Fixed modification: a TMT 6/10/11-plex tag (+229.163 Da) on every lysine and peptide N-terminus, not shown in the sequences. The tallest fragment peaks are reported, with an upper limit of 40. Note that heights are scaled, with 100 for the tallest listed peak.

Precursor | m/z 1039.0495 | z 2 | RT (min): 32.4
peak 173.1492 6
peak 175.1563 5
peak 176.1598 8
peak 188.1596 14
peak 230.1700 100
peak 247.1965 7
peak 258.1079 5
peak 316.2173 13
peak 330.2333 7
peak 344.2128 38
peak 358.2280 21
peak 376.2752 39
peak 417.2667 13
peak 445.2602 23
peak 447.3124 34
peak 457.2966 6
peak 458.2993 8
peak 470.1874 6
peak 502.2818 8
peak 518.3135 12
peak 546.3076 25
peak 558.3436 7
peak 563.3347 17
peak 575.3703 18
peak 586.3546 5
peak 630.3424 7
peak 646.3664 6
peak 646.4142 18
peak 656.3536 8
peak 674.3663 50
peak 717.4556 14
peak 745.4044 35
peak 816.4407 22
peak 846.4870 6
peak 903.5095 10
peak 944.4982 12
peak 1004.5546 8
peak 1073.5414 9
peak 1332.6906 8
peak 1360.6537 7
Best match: NTTQAAQETGEAAQAK
ID confidence: 0.99
Mods: only the fixed ones
Precursor error: -0.4 ppm
Bond coverage: 15 of 15
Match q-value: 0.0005
Ions assigned:
mz,ion
230.17,whole tag
258.11,internal QE
316.22,a1
344.21,b1
376.28,y1
417.27,a2
445.26,b2
447.31,y2
518.31,a3
546.31,b3
558.34,y3-NH3
575.37,y3
646.41,y4
656.35,b4-H2O
674.37,b4
745.40,b5
816.44,b6
846.49,y6
903.51,y7
944.50,b7
1004.55,y8
1073.54,b8
1332.69,y11
1360.65,b11

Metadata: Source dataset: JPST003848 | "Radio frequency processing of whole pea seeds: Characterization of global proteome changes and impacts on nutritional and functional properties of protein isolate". The sample comes from Lathyrus oleraceus subsp. oleraceus. Protein isolate from pea seeds, TMT labelling, fractionation into 8 fractions per plex, LC-MS/MS on Q Exactive. Sample details: material: seed protein isolate. The digest was prepared with trypsin. Instrument and fragmentation method: Q Exactive, HCD.